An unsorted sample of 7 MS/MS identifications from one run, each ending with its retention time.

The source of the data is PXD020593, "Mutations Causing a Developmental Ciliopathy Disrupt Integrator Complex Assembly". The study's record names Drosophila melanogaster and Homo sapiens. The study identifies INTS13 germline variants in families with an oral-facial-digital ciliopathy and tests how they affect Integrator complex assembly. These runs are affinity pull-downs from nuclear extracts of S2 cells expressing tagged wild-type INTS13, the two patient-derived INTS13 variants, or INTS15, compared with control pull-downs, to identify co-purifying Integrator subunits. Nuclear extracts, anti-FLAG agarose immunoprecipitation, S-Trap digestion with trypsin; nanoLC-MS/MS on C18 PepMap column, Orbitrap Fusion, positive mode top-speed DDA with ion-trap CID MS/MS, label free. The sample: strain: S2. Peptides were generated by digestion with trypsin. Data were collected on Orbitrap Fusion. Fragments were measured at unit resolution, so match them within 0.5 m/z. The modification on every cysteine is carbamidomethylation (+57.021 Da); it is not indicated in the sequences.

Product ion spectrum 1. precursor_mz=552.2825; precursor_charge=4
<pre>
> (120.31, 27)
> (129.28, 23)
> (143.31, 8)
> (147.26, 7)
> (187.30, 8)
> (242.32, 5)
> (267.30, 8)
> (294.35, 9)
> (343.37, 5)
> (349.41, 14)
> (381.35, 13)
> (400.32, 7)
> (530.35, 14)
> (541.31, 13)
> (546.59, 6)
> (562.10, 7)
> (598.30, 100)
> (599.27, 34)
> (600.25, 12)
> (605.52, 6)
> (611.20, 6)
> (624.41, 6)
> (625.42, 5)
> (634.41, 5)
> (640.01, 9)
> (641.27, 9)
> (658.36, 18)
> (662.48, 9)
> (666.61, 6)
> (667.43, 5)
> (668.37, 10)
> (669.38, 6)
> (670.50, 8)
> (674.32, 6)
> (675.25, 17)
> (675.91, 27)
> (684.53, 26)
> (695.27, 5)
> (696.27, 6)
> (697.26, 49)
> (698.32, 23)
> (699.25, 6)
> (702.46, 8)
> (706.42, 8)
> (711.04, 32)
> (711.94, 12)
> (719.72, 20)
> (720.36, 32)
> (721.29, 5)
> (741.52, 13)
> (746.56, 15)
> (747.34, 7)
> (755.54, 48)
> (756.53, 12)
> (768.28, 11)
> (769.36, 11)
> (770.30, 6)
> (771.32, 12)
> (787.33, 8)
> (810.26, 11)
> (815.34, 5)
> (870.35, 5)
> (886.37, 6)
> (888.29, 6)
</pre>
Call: KITGPGNFIGHSGTAAVGCSFK (0.99)
Peaks accounted for:
ion	m/z
y5	598.30
y6	697.26
b16^2	755.54
y5+i	599.27
b15^2	720.36
b15-H2O^2	711.04
immonium F	120.31
b14^2	684.53
y6+i	698.32
b16-H2O^2	746.56
y6^2	349.41
y3	381.35
y4	541.31
y7	768.28
b7	668.37
y13^2	640.01
y2	294.35
y1	147.26
b11^2	562.10
b4	400.32
b7+i	669.38
b12^2	605.52
b3	343.37
b2	242.32
b8	815.34
RT: 18.1 min

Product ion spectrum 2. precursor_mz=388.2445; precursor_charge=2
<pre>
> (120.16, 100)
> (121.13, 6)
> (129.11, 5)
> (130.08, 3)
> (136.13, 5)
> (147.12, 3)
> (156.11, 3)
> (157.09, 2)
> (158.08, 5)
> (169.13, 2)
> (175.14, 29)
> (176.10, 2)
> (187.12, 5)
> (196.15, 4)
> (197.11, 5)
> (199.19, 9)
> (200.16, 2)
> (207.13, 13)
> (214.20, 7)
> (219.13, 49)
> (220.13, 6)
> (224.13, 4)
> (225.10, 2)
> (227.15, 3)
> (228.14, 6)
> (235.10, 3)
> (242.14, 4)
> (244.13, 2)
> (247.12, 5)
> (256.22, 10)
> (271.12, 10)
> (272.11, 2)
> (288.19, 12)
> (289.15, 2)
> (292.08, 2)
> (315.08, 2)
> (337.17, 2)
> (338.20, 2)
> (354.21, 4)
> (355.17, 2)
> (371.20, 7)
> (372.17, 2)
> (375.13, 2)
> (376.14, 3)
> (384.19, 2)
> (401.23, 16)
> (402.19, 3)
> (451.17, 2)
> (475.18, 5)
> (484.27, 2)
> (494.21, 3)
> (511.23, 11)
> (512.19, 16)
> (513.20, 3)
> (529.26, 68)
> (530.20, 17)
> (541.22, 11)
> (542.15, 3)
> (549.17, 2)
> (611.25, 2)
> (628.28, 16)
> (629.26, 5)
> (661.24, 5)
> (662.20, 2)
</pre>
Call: FVALVAR (0.85) / something unlisted (0.15)
Peaks accounted for:
ion	m/z
y5	529.26
a2	219.13
y1	175.14
b5-H2O or y5-NH3	512.19
y6	628.28
y5-H2O	511.23
y2-H2O	228.14
y6+i	629.26
y1-NH3	158.08
b2	247.12
RT: 18.6 min

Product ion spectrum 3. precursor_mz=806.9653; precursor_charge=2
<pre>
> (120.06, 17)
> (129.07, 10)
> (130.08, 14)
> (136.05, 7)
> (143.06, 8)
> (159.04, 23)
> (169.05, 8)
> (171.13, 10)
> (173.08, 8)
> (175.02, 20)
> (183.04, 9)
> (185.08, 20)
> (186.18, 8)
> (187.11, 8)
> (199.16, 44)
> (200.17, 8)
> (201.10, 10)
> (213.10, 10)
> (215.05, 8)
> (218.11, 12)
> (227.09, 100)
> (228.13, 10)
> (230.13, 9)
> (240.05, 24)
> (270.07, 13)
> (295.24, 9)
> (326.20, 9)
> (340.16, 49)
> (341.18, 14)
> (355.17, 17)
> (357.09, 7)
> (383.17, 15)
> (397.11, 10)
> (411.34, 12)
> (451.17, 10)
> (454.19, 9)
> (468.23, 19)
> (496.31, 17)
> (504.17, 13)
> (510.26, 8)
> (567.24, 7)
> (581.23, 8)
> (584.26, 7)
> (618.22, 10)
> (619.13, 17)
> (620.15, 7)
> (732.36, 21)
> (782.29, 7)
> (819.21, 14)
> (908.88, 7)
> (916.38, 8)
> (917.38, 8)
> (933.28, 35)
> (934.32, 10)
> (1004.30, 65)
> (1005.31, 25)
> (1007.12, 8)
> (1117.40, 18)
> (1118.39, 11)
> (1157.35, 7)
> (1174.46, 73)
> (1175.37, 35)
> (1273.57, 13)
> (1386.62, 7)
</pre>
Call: ILLVGIANSLDLTDR (0.99)
Peaks accounted for:
ion	m/z
b2	227.09
y11	1174.46
y9	1004.30
b3	340.16
a2	199.16
y8	933.28
y11+i	1175.37
y9+i	1005.31
y6	732.36
y1	175.02
a5	468.23
y10	1117.40
b5	496.31
y5	619.13
y7	819.21
y4	504.17
y12	1273.57
a4	411.34
y10+i	1118.39
y8+i	934.32
a6	581.23
y8-NH3	916.38
y11-NH3	1157.35
y5+i	620.15
y13	1386.62
RT: 32.9 min

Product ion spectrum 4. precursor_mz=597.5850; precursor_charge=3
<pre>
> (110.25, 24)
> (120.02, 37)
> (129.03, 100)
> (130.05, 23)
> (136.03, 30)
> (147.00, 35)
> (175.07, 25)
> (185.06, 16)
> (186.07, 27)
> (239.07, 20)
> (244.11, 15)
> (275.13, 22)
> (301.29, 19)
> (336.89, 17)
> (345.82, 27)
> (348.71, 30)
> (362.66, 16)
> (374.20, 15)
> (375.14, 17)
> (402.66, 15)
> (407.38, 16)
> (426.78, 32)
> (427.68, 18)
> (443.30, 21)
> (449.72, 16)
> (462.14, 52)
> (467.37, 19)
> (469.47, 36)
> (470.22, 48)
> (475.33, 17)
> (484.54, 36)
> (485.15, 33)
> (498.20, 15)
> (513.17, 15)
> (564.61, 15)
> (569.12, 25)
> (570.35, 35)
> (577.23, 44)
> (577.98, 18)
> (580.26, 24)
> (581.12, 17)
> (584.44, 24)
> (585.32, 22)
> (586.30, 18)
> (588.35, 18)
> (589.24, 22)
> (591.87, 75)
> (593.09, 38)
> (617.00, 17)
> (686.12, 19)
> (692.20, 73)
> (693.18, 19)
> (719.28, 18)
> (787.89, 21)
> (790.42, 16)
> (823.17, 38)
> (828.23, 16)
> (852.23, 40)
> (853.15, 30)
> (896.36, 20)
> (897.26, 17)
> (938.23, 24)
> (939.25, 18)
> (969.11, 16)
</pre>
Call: AQHHSYEDMDDSSIR (0.99)
Peaks accounted for:
ion	m/z
y6	692.20
y4	462.14
y5	577.23
y7	823.17
b8^2	484.54
y8^2	469.47
immonium Y	136.03
y1	175.07
y8	938.23
y6+i	693.18
y8+i	939.25
y3	375.14
b6^2	362.66
RT: 11.3 min

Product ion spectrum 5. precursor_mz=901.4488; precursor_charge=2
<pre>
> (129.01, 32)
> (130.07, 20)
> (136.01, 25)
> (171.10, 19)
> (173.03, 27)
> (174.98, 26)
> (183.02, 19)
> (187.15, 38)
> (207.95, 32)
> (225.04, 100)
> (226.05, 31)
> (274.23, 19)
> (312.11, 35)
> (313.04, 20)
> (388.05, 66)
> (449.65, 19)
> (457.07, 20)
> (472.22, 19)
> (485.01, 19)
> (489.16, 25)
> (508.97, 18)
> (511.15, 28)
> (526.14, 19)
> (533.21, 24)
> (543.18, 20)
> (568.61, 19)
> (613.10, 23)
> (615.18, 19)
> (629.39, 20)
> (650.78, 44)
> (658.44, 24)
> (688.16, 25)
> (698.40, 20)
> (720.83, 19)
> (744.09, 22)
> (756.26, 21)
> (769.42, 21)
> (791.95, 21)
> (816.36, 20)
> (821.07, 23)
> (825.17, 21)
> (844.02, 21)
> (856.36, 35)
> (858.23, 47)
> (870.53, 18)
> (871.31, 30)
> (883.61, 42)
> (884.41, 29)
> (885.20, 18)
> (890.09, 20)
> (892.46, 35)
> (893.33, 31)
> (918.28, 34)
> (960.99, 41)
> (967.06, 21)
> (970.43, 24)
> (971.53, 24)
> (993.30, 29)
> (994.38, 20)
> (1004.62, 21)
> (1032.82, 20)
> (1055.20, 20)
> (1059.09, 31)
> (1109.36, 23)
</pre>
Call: SHYTASNAVNAALAAANR (0.99)
Peaks accounted for:
ion	m/z
b2	225.04
b3	388.05
y17^2	858.23
b13^2	650.78
precursor-H2O^2	892.46
y9	871.31
y1	174.98
b4	489.16
immonium Y	136.01
y10	970.43
y6	615.18
RT: 19.2 min

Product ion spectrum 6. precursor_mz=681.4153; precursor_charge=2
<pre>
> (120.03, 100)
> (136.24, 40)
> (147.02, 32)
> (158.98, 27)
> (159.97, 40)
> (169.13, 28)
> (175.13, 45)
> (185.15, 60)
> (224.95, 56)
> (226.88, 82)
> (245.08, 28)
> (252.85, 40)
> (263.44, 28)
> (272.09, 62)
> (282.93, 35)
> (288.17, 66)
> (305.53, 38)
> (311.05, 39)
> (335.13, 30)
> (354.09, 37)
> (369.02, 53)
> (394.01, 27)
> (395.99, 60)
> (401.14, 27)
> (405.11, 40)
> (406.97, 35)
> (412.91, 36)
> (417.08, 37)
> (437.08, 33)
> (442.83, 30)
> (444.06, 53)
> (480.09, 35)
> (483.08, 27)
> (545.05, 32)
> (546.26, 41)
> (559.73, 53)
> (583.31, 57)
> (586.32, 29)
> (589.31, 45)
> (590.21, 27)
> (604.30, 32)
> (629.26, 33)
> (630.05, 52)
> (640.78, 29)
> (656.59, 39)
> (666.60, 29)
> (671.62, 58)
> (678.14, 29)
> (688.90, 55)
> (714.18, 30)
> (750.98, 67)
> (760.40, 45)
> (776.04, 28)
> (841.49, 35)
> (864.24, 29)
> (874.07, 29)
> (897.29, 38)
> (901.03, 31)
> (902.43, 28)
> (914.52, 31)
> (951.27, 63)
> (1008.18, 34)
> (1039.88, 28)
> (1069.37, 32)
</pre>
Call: LALLSLFGVLMGK (0.99)
Peaks accounted for:
ion	m/z
immonium F	120.03
y7	750.98
y9	951.27
y11^2	589.31
b5-H2O	480.09
y1	147.02
y6	604.30
b9	914.52
y3	335.13
y8	864.24
RT: 41.9 min

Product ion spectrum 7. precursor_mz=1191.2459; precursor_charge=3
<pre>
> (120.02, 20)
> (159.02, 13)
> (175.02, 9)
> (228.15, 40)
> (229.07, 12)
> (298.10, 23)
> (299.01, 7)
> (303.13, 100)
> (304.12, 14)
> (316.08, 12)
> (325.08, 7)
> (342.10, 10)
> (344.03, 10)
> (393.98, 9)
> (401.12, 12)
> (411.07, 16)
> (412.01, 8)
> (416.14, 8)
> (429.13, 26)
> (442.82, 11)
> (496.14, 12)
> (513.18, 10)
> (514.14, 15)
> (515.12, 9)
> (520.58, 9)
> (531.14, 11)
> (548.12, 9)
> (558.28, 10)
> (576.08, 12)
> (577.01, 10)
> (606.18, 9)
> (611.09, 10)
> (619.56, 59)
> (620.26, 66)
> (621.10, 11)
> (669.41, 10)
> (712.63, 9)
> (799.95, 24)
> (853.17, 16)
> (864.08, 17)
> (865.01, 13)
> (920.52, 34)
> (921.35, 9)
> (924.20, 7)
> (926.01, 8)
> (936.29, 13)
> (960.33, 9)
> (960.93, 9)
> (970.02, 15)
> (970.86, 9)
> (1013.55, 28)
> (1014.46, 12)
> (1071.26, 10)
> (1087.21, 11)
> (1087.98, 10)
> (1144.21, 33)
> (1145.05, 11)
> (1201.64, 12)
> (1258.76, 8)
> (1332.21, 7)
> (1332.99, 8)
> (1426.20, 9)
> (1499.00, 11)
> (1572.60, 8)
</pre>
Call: LNNSFFDAFNDNFSVIQSSSVPTGVVRPNDQR (0.99)
Peaks accounted for:
ion	m/z
y2	303.13
y11^2	620.26
b2	228.15
y17^2	920.52
y21^2	1144.21
y19^2	1013.55
b4	429.13
y15^2	799.95
immonium F	120.02
y16^2	864.08
b4-H2O	411.07
y4-H2O	514.14
y18^2	970.02
b5	576.08
y22^2	1201.64
y3-NH3 or a4	401.12
y27^2	1499.00
y7^2	442.82
y20^2	1087.21
y12^2	669.41
b3	342.10
b5-H2O	558.28
y1	175.02
y23^2	1258.76
y28^2	1572.60
b3-NH3	325.08
y24^2	1332.21
RT: 32.9 min